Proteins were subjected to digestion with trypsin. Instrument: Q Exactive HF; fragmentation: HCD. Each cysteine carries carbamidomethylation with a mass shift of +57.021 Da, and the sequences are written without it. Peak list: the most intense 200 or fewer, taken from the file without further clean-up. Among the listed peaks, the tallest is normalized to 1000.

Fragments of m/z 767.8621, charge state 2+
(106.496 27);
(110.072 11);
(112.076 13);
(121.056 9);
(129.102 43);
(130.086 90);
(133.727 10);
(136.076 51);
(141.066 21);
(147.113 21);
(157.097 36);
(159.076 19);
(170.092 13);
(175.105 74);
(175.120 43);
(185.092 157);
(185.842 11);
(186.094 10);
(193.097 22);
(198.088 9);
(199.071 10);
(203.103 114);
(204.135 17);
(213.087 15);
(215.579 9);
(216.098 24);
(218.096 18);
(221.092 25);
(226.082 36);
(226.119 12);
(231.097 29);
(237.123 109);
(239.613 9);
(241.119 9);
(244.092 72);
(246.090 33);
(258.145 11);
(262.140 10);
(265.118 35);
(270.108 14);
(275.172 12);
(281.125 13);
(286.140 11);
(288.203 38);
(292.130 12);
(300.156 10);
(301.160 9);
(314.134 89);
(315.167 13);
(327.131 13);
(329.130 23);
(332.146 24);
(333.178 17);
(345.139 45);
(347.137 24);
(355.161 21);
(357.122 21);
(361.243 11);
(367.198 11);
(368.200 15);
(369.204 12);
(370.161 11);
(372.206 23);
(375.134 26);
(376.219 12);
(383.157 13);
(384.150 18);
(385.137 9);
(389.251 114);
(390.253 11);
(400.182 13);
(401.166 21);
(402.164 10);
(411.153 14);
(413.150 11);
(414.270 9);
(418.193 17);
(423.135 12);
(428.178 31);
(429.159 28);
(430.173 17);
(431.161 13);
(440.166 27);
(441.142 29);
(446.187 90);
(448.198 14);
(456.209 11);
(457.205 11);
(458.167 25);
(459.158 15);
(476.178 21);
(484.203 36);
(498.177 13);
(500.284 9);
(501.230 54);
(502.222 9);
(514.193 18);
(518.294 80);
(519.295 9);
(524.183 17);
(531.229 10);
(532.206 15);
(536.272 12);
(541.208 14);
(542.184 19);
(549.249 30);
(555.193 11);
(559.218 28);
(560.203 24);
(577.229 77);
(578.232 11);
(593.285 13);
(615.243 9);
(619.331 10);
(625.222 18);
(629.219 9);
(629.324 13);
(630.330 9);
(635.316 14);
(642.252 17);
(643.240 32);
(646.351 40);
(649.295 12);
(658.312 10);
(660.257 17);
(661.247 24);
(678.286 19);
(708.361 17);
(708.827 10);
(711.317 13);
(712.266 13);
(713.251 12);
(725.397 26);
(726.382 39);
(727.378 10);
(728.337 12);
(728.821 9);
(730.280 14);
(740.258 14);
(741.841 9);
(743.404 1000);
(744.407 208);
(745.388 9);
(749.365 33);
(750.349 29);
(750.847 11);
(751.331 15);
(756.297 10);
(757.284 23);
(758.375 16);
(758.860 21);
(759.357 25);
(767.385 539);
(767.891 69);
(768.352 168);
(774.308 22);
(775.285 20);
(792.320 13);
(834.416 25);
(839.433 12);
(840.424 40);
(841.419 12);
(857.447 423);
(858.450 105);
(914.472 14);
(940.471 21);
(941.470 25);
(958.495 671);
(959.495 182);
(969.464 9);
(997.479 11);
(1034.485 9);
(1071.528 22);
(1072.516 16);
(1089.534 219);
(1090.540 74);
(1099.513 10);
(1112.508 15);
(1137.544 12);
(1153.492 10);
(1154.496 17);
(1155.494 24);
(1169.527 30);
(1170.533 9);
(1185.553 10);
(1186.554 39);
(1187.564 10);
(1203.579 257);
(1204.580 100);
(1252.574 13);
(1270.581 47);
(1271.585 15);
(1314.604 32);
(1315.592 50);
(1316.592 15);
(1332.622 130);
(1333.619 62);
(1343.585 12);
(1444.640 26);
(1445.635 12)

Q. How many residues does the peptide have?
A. It has 13 residues.

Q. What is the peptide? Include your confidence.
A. TTENMTNPQETLR 99%

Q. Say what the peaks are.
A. a2 (175.105) | y1 (175.120) | b2-H2O (185.092) | b2-H2O M+1 (186.094) | TN-H2O internal (198.088) | b2 (203.103) | TE-H2O internal (213.087) | TN internal (216.098) | NM-CO internal (218.096) | EN-H2O internal (226.082) | PQ internal (226.119) | TE internal (231.097) | EN internal (244.092) | NM internal (246.090) | y2 (288.203) | b3-H2O (314.134) | TEN-H2O internal (327.131) | NMT-H2O internal (329.130) | b3 (332.146) | TEN internal (345.139) | NMT internal (347.137) | PQE internal (355.161) | ENM-H2O internal (357.122) | y6^2 (372.206) | ENM internal (375.134) | y3 (389.251) | y3 M+1 (390.253) | a4 (418.193) | b4-H2O (428.178) | b4-NH3 (429.159) | b4 (446.187) | PQET internal (456.209) | TENM internal (476.178) | y4-H2O (500.284) | y4 (518.294) | y4 M+1 (519.295) | y9-H2O^2 (536.272) | b5-H2O (559.218) | b5-NH3 (560.203) | b5 (577.229) | b5 M+1 (578.232) | y10-H2O^2 (593.285) | y5-NH3 (629.324) | y5-NH3 M+1 (630.330) | y5 (646.351) | b6-NH3 (661.247) | y12-NH3^2 (708.827) | y6-H2O (725.397) | y6-NH3 (726.382) | y6-NH3 M+1 (727.378) | y6 (743.404) | y6 M+1 (744.407) | precursor-H2O^2 (758.860) | precursor-H2O^2 M+1 (759.357) | b7-H2O (774.308) | b7-NH3 (775.285) | b7 (792.320) | y7-H2O (839.433) | y7-NH3 (840.424) | y7 (857.447) | y7 M+1 (858.450) | y8-NH3 (941.470) | y8 (958.495) | y8 M+1 (959.495) | y9-H2O (1071.528) | y9-NH3 (1072.516) | y9 (1089.534) | y9 M+1 (1090.540) | y10-NH3 (1186.554) | y10-NH3 M+1 (1187.564) | y10 (1203.579) | y10 M+1 (1204.580) | y11-H2O (1314.604) | y11-NH3 (1315.592) | y11-NH3 M+1 (1316.592) | y11 (1332.622) | y11 M+1 (1333.619) | b12-NH3 (1343.585)

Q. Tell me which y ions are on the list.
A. y1, y2, y3, y4, y5, y6, y7, y8, y9, y10 and y11.